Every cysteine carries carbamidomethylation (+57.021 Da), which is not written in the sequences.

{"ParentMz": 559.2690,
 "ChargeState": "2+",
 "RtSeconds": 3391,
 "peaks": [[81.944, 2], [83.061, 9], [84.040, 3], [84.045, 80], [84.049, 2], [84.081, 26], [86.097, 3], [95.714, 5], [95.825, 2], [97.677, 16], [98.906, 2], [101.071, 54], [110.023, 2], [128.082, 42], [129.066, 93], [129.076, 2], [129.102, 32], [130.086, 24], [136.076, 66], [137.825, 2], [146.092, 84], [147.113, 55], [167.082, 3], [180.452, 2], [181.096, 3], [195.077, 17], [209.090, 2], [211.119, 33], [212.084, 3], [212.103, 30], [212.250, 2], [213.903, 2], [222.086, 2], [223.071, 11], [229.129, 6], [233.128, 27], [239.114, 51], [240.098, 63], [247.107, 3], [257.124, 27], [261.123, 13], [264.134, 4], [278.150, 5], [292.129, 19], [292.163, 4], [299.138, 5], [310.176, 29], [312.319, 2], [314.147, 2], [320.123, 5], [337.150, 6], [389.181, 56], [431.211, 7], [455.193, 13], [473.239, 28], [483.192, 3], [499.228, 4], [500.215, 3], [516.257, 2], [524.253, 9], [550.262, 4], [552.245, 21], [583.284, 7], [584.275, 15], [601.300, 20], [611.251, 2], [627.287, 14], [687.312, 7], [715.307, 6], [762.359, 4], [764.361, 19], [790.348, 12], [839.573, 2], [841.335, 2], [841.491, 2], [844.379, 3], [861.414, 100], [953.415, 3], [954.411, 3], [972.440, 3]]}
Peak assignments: [(147.113, "y1"), (310.176, "y2"), (473.239, "y3"), (601.300, "y4"), (764.361, "y5"), (861.414, "y6"), (431.211, "y6++"), (257.124, "b2"), (129.102, "y1-H2O"), (130.086, "y1-NH3"), (583.284, "y4-H2O"), (584.275, "y4-NH3"), (972.440, "y7-NH3"), (239.114, "b2-H2O"), (240.098, "b2-NH3"), (337.150, "b3-NH3"), (499.228, "b4-H2O"), (500.215, "b4-NH3"), (627.287, "b5-H2O"), (790.348, "b6-H2O"), (953.415, "b7-H2O"), (101.071, "a1"), (229.129, "a2"), (550.262, "prec-H2O++"), (233.128, "internal-PY-CO"), (261.123, "internal-PY"), (264.134, "internal-YQ-CO"), (292.129, "internal-YQ"), (389.181, "internal-QPY"), (455.193, "internal-YQY"), (552.245, "internal-PYQY"), (715.307, "internal-PYQYY"), (84.045, "immonium Q-NH3"), (84.081, "immonium K-NH3"), (136.076, "immonium Y"), (954.411, "b7-H2O isotope")]
Candidate peptides:
  QQPYQYYK [99%]
Elemental formula: C53H72N12O15 | Monoisotopic mass: 1116.5240 Da | Error: -0.5 ppm | Intensity explained: 68% | Bond coverage: 6 of 7 | Precursor neutral mass: 1116.523 Da | Order not shown by the fragments: none

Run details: The study covers Leishmania tarentolae and Trypanosoma cruzi cruzi. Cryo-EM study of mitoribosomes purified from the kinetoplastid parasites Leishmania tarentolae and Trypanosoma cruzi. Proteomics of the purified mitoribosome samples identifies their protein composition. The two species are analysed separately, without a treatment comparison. Proteolysis was carried out with trypsin. Instrument = Q Exactive; fragmentation = HCD.